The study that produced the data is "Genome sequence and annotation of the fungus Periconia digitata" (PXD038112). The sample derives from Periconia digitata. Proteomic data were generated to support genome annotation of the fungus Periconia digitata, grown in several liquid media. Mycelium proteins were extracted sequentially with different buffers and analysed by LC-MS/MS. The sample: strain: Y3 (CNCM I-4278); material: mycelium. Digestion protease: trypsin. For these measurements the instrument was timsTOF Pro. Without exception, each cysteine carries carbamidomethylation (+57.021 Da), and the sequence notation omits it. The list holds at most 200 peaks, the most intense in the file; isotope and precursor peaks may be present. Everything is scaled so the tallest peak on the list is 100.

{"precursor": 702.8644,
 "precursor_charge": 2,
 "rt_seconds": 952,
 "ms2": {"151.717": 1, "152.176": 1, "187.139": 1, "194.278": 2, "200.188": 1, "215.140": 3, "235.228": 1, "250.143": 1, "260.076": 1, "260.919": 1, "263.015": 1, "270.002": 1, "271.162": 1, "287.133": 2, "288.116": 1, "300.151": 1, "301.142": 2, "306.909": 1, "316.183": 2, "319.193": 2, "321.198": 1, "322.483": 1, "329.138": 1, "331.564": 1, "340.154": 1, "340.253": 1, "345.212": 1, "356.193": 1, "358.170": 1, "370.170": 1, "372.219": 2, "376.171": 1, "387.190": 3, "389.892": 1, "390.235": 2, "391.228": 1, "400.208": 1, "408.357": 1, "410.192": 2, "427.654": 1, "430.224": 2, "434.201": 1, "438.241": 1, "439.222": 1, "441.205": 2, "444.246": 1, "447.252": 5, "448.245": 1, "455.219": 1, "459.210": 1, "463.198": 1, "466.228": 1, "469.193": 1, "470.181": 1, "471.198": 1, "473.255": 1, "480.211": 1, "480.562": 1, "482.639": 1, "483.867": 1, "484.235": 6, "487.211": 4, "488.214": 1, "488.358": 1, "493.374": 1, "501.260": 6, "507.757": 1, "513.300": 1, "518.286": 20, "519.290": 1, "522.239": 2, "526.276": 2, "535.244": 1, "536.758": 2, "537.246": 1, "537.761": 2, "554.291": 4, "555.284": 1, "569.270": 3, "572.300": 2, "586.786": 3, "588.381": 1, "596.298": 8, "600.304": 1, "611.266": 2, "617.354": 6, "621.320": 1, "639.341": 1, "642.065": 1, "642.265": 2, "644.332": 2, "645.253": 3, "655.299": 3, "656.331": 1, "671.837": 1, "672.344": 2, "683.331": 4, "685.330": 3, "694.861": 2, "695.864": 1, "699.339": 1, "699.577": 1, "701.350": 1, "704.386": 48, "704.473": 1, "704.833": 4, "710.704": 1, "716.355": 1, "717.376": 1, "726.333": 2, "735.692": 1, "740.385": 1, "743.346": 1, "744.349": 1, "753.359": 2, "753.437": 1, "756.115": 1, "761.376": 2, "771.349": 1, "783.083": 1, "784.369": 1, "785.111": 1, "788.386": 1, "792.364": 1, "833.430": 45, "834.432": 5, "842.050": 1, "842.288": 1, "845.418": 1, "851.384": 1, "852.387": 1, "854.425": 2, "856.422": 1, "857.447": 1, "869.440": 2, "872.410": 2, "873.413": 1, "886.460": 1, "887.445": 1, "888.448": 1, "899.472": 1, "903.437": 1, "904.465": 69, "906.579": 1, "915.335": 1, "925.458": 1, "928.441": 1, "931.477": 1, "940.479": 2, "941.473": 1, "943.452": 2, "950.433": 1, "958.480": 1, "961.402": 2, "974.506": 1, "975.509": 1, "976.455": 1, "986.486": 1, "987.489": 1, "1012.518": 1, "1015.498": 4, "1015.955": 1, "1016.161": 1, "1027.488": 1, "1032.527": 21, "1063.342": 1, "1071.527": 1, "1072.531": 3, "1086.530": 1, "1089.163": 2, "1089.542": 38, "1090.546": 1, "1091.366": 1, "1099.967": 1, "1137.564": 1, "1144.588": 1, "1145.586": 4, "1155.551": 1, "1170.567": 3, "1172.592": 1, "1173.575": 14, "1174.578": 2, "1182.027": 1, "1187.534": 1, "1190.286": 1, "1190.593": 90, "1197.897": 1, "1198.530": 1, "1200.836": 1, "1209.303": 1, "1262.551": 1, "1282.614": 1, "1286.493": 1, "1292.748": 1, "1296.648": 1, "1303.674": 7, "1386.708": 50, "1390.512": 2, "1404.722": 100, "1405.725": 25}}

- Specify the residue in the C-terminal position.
  Lysine [K].

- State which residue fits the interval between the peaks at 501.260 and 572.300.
  Difference 71.040, in line with alanine (A) (residue mass 71.037).

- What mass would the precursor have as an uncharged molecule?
  Taking the proton mass 1.00728 off the m/z and then multiplying by 2 gives 1403.714 Da.

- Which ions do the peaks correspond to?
  319.193 y3+ +TAK; 447.252 y4+ +Q; 518.286 y5+ +A; 617.354 y6+ +V; 833.430 y8+ +ES; 904.465 y9+ +A; 1032.527 y10+ +Q; 1089.542 y11+ +G; 1190.593 y12+ +T; 1303.674 y13+ +I; 215.140 b2+ +TI; 316.183 b3+ +T; 501.260 b5+ +GQ; 572.300 b6+ +A; 887.445 b9+ +ESV; 958.480 b10+ +A; 1086.530 b11+ +Q; 430.224 y4-NH3+; 886.460 y9-H2O+; 1015.498 y10-NH3+; 507.757 y10-H2O++; 1071.527 y11-H2O+; 1072.531 y11-NH3+; 536.758 y11-NH3++; 1172.592 y12-H2O+; 1173.575 y12-NH3+; 586.786 y12-H2O++; 484.235 b5-NH3+; 554.291 b6-H2O+; 683.331 b7-H2O+; 771.349 b8-NH3+; 869.440 b9-H2O+; 940.479 b10-H2O+; 1170.567 b12-NH3+; 187.139 a2+; 1404.722 precursor+; 287.133 int(TGQ); 288.116 int(AES); 358.170 int(TGQA); 519.290 y5+ M+1; 834.432 y8+ M+1; 888.448 b9+ M+1; 1090.546 y11+ M+1; 1174.578 y12-NH3+ M+1; 1405.725 precursor+ M+1

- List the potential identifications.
  TITGQAESVAQTAK (confidence 0.99)

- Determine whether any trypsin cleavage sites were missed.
  None were missed.

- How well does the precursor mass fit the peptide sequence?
  The calculated m/z comes out at 702.8701, for an error of -8.1 ppm.